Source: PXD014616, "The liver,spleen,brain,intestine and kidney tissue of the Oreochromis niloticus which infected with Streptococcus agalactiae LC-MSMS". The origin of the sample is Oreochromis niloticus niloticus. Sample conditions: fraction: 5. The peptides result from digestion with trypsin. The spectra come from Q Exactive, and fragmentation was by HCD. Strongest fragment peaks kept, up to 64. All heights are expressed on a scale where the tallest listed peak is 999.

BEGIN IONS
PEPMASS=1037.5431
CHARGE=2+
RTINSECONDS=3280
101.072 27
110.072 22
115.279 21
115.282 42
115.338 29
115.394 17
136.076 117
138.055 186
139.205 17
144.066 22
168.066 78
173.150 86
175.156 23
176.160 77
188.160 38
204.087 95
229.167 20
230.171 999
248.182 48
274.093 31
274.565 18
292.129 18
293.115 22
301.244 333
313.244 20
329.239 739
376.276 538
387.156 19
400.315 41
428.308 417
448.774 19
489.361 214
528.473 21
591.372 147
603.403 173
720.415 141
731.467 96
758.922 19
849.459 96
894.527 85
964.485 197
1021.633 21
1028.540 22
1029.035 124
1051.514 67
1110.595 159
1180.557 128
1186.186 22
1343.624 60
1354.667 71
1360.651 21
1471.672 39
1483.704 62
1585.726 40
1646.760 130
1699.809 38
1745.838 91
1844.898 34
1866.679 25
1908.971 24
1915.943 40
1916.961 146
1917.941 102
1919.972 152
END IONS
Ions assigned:
| m/z | ion |
|---|---|
| 376.276 | y1 +K(+229.16) |
| 489.361 | y2 +I |
| 603.403 | y3 +N |
| 731.467 | y4 +Q |
| 894.527 | y5 +Y |
| 1110.595 | y7 +SE |
| 1354.667 | y9 +ED |
| 1483.704 | y10 +E |
| 1646.760 | y11 +Y |
| 1745.838 | y12 +V |
| 329.239 | b1 +(+229.16)-V |
| 428.308 | b2 +V |
| 591.372 | b3 +Y |
| 720.415 | b4 +E |
| 849.459 | b5 +E |
| 964.485 | b6 +D |
| 1051.514 | b7 +S |
| 1180.557 | b8 +E |
| 1343.624 | b9 +Y |
| 1471.672 | b10 +Q |
| 1585.726 | b11 +N |
| 301.244 | a1 |
| 400.315 | a2 |
| 1028.540 | p-H2O++ |
| 1029.035 | p-NH3++ |
| 292.129 | internal YQ |
| 293.115 | internal YE |
| 101.072 | immonium Q |
| 136.076 | immonium Y |
| 230.171 | tag ion |
Proposed peptide: (+229.16)-VVYEEDSEYQNIK(+229.16)
Reliability: 99%
Mods: a TMT 6/10/11-plex tag on the N-terminus and a TMT 6/10/11-plex tag on K13
Elemental formula: C87[13C]8H146N18[15N]2O31
Mass error: +2.1 ppm
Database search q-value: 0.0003
Protein: Spermine synthase (SMS, I3JC24)
Residues the ladder does not order: none